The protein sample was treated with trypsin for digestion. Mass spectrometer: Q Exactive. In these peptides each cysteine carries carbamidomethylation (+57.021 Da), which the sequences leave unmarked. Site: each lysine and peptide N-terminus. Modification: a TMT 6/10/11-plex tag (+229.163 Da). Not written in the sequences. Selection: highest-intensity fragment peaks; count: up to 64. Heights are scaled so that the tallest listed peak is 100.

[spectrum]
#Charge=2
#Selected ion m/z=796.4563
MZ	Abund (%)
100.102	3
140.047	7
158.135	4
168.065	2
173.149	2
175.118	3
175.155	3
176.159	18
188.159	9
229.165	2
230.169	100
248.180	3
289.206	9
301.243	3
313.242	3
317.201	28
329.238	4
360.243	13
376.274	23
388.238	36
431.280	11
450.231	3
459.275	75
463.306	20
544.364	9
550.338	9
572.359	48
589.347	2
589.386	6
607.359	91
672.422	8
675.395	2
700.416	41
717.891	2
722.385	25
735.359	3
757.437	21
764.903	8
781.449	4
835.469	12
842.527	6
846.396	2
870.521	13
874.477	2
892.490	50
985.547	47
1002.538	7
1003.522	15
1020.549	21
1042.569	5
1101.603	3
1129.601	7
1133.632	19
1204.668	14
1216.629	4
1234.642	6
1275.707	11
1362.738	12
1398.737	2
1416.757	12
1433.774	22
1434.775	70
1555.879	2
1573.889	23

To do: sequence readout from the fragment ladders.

Converting the precursor at m/z 796.4563 (2+) to neutral mass gives 1590.898 Da.

Reading the y ions from the C-terminus, with water plus a proton (19.018) as the start:
y1 376.274: +357.256 = K(+229.16)
y2 463.306: +87.032 = S
y3 550.338: +87.032 = S
y4 607.359: +57.021 = G
y5 722.385: +115.026 = D
y6 835.469: +113.084 = L/I
y7 892.490: +57.021 = G
y8 1020.549: +128.059 = Q
y9 1133.632: +113.083 = L/I
y10 1204.668: +71.036 = A
y11 1275.707: +71.039 = A
Step from the final y ion to the whole peptide (MH+): 316.20 = S with the terminal +229.16

b series from the N-terminal end, starting value H+ (1.007):
b1 317.201: +316.194 = S with the terminal +229.16
b2 388.238: +71.037 = A
b3 459.275: +71.037 = A
b4 572.359: +113.084 = L/I
b5 700.416: +128.057 = Q
b6 757.437: +57.021 = G
b7 870.521: +113.084 = L/I
b8 985.547: +115.026 = D
b9 1042.569: +57.022 = G
b10 1129.601: +87.032 = S
b11 1216.629: +87.028 = S
The whole peptide (MH+ - H2O) lies 357.27 above the last b ion, matching K(+229.16)

The peptide comes out as SAALQGLDGSSK, calculated mass 1590.898 Da. Caveat: nothing in these steps tells L from I.

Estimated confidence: high
Peak identities:
230.17	tag ion
289.21	a1+
317.20	b1+
360.24	a2+
376.27	y1+
388.24	b2+
431.28	a3+
459.28	b3+
463.31	y2+
544.36	a4+
550.34	y3+
572.36	b4+
589.35	y4-H2O+
607.36	y4+
672.42	a5+
700.42	b5+
722.39	y5+
757.44	b6+
835.47	y6+
842.53	a7+
870.52	b7+
874.48	y7-H2O+
892.49	y7+
985.55	b8+
1002.54	y8-H2O+
1003.52	y8-NH3+
1020.55	y8+
1042.57	b9+
1101.60	a10+
1129.60	b10+
1133.63	y9+
1204.67	y10+
1216.63	b11+
1275.71	y11+